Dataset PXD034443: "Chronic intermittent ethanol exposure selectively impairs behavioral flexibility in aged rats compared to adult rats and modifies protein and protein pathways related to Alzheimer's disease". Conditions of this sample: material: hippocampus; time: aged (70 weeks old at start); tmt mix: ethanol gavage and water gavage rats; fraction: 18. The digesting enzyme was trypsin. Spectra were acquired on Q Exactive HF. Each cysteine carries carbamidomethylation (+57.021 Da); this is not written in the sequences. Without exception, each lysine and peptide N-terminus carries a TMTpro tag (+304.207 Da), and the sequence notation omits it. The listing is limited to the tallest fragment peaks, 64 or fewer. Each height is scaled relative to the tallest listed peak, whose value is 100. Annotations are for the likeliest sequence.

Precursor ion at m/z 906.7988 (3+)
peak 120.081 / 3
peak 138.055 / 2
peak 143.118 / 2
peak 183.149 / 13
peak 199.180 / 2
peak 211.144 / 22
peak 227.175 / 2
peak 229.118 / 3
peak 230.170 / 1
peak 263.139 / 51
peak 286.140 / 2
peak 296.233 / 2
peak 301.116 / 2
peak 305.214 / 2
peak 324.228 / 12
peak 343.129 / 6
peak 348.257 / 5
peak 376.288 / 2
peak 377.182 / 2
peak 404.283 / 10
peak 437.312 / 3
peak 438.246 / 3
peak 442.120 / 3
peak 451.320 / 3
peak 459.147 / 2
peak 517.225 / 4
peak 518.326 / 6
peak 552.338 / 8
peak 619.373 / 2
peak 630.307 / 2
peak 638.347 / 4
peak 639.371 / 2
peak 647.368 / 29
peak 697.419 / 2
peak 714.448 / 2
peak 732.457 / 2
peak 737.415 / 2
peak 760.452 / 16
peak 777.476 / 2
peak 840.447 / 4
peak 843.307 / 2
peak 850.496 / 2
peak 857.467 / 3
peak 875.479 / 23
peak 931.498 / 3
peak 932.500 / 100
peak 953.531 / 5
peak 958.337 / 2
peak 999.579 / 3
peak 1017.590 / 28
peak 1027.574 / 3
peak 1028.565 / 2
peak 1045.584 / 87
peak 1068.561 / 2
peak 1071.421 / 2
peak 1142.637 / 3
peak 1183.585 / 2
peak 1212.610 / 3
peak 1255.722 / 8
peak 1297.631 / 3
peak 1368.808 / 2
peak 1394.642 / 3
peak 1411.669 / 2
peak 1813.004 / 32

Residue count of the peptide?
22 residues long.

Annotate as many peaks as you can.
120.081: immonium F; 183.149: int IP-CO; 199.180: int LI-CO; 211.144: int IP; 227.175: int LI; 229.118: int LD; 263.139: y2+; 286.140: int LDG; 305.214: cleaved tag; 324.228: int IPL; 376.288: a1+; 377.182: y3+; 404.283: b1+; 437.312: int IPLI; 459.147: int DDNN; 518.326: b2+; 552.338: int PLILD; 619.373: a3+; 639.371: int PLILDS; 647.368: b3+; 732.457: a4+; 760.452: b4+; 857.467: b5-H2O+; 875.479: b5+; 932.500: b6+; 1017.590: a7+; 1027.574: b7-H2O+; 1028.565: b7-NH3+; 1045.584: b7+; 1142.637: b8+; 1255.722: b9+; 1368.808: b10+

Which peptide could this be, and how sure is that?
VNELDGIPLILDSSNIDDNNPF
Confidence: 99%
Next best: none